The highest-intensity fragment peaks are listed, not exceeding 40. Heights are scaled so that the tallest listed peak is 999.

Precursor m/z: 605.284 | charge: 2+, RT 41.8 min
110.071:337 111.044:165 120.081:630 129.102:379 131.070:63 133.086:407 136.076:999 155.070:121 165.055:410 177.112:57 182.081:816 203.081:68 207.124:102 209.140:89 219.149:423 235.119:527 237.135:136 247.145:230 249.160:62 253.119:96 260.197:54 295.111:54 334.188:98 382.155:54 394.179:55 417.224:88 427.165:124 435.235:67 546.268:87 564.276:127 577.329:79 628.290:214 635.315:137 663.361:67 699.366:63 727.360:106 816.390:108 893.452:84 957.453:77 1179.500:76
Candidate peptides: {"VFM(ox)PHVTEAY": "very high, 99%"}
Modifications: oxidation on M3; Chemical formula: C56H80N12O16S; Calculated monoisotopic mass: 1208.5536 Da; Share of listed intensity explained: 72%; Cleavages seen: 6 of 9; From protein: Ubiquitin-like modifier-activating enzyme 7 (UBA7, P41226); Residues: 573-582; Species: Homo sapiens; Measured neutral mass: 1208.553 Da
Explained peaks: 110.071: immonium H | 120.081: immonium F | 136.076: immonium Y | 182.081: y1 | 207.124: PH-CO internal | 209.140: HV-CO internal | 219.149: a2 | 235.119: PH internal | 237.135: HV internal | 247.145: b2 | 253.119: y2 | 295.111: FM(ox) internal | 334.188: PHV internal | 382.155: M(ox)PH internal | 394.179: b3 | 435.235: PHVT internal | 564.276: PHVTE internal | 628.290: b5 | 635.315: PHVTEA internal | 663.361: b6-CH4SO | 699.366: a6 | 727.360: b6 | 816.390: y7 | 893.452: b8-CH4SO | 957.453: b8

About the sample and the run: The biological source of the sample is Homo sapiens. No protease step here; the peptides were measured undigested. Note that the instrument was orbitrap.